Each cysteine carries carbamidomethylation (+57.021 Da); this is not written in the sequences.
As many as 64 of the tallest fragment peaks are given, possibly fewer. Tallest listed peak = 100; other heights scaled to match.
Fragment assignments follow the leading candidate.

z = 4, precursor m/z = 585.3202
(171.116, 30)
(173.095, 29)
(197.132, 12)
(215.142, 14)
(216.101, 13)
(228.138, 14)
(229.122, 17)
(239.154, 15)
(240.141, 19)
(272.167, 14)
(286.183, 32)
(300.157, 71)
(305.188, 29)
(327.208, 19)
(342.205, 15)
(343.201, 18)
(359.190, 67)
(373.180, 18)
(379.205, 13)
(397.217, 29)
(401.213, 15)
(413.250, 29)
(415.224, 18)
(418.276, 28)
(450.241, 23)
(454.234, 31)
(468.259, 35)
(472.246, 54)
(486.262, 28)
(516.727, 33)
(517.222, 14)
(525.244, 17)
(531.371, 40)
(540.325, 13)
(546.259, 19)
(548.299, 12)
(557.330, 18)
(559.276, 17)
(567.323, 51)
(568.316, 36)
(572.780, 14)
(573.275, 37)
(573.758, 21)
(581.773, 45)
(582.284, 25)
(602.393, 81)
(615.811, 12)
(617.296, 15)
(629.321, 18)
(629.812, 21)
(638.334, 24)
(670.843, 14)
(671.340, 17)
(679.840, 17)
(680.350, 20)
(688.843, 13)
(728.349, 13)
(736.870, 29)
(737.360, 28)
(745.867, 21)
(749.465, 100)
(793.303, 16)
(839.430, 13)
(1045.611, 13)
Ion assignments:
mz,ion
239.154,b2-H2O
305.188,y3
548.299,b5
581.773,b10(2+)
602.393,y6
679.840,b12-H2O(2+)
688.843,b12(2+)
745.867,b13(2+)
749.465,y7
1045.611,y10-H2O
Ranked matches:
* QKPGHPECDILTNVFAILSAK: 0.90
Molecular formula: C104H168N28O31S
Calculated monoisotopic mass: 2337.2151 Da
Share of listed intensity explained: 21%
Backbone bonds with an ion: 7 of 20
From protein: Small subunit processome component 20 homolog (UTP20, O75691)
Residues: 1222-1242
Observed mass: 2337.252 Da

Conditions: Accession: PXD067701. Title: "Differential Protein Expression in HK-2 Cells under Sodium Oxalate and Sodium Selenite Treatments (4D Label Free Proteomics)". The sample derives from Homo sapiens. Experimental condition: strain: HK-2; material: cells. Cleavage enzyme: trypsin. MS instrument: Q Exactive | fragmentation: HCD.